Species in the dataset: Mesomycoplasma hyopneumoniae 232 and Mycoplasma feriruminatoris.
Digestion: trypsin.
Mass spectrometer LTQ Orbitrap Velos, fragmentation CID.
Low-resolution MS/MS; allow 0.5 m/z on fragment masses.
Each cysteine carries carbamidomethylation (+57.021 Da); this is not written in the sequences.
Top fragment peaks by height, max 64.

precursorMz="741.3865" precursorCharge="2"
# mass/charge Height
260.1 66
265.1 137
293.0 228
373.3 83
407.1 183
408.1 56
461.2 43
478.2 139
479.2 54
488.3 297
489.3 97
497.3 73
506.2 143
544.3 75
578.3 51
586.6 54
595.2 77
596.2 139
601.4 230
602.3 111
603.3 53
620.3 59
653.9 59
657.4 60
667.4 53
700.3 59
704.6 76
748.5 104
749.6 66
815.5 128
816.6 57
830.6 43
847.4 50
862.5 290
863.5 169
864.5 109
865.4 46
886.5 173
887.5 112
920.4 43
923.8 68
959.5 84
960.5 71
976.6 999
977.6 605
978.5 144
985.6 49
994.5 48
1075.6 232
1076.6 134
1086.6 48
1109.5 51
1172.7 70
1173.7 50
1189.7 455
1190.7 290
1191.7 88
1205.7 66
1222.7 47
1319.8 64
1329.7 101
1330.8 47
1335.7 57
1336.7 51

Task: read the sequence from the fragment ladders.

The precursor ion at m/z 741.3865 carries charge 2+, so its neutral mass is 1480.758 Da.

The y-ion series, read from the C-terminus, with a start of 19.018 (water plus a proton):
y2 260.1: +241.1 = possibly K/Q + L/I (order not shown)
y3 373.3: +113.2 = L/I
y4 488.3: +115.0 = D
y5 601.4: +113.1 = L/I
y6 748.5: +147.1 = F
y7 862.5: +114.0 = N
y8 976.6: +114.1 = N
y9 1075.6: +99.0 = V
y10 1189.7: +114.1 = N
Step from the final y ion to the whole peptide (MH+): 292.1 = possibly E + Y (order not shown)

The b ladder begins at 1.007 (a proton) and is read from the N-terminus:
b2 293.0: +292.0 = possibly E + Y (order not shown)
b3 407.1: +114.1 = N
b4 506.2: +99.1 = V
b5 620.3: +114.1 = N
b 994.5: +374.2 = a stretch of undetermined residues
b 1109.5: +115.0 = D
b 1222.7: +113.2 = L/I
b 1335.7: +113.0 = L/I
Mass difference, last b ion to MH+ minus H2O: 128.1 = K/Q

From these steps alone: [292.0 Da]NVNNFLDLL(K/Q). Mass does not tell L from I, so L stands for either.

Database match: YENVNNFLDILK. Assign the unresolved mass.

292.0: YE, 292.106 by calculation
The peptide's calculated mass is 1480.756 Da.

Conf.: 0.99
Peak identities:
y_8	976.6
y_8 isotope	977.6
y_10	1189.7
y_4	488.3
y_10 isotope	1190.7
y_7	862.5
y_9	1075.6
y_5	601.4
b_2	293.0
b_3	407.1
y_7 isotope	863.5
b_4	506.2
a_4	478.2
a_2	265.1
y_9 isotope	1076.6
y_6	748.5
y_4 isotope	489.3
y_8-NH3	959.5
y_3	373.3
y_10-NH3	1172.7
b_10-NH3	1205.7
y_2	260.1
y_6 isotope	749.6
b_5	620.3
b_11	1335.7
b_3 isotope	408.1
b_11 isotope	1336.7
b_9	1109.5
y_10-NH3 isotope	1173.7
b_8	994.5
b_10	1222.7